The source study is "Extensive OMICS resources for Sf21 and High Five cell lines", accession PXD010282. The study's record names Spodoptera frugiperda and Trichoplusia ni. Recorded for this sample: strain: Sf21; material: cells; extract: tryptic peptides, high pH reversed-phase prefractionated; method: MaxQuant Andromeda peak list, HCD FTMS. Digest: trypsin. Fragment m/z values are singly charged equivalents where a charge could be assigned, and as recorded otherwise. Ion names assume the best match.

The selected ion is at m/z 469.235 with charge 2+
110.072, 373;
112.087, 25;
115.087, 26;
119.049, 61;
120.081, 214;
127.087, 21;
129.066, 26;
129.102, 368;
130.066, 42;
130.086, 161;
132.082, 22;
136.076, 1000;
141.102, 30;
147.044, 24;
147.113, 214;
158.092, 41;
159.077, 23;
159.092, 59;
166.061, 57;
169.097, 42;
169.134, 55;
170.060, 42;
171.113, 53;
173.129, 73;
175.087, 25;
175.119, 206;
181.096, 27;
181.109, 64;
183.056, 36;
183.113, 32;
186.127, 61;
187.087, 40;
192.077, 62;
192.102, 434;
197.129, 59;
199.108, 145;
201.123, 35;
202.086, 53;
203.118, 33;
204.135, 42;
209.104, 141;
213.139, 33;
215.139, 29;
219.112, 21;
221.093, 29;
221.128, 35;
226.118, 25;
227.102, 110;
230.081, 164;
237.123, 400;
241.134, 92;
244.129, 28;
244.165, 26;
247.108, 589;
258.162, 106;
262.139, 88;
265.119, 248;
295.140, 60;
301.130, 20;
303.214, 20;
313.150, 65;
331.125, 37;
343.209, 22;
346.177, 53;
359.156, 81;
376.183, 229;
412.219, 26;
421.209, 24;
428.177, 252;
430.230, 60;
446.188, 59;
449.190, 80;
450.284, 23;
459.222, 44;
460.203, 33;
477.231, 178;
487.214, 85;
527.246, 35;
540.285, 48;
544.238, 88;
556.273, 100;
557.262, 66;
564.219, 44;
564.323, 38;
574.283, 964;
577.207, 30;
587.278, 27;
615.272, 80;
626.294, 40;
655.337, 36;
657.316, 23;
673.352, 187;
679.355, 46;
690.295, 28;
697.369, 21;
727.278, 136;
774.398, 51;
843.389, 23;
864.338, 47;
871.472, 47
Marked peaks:
- 147.11: y1
- 262.14: y2
- 376.18: y3
- 477.23: y4
- 574.28: y5
- 673.35: y6
- 774.40: y7
- 265.12: b2
- 129.10: y1-H2O
- 130.09: y1-NH3
- 244.13: y2-H2O
- 359.16: y3-NH3
- 459.22: y4-H2O
- 460.20: y4-NH3
- 556.27: y5-H2O
- 557.26: y5-NH3
- 655.34: y6-H2O
- 247.11: b2-H2O
- 346.18: b3-H2O
- 237.12: a2
- 169.13: int VP-CO
- 171.11: int PT-CO
- 173.13: int TV-CO
- 181.10: int PT-H2O
- 183.11: int TV-H2O
- 197.13: int VP
- 199.11: int PT
- 201.12: int TV
- 295.14: int PTN-H2O
- 313.15: int PTN
- 331.13: int TND
- 412.22: int VPTN
- 428.18: int PTND
- 136.08: Y immonium
Putative peptide: YTVPTNDK (0.99)
Elemental formula: C41H64N10O15
Intensity explained: 59%
Precursor neutral mass: 936.455 Da
Stretches of unproven order: none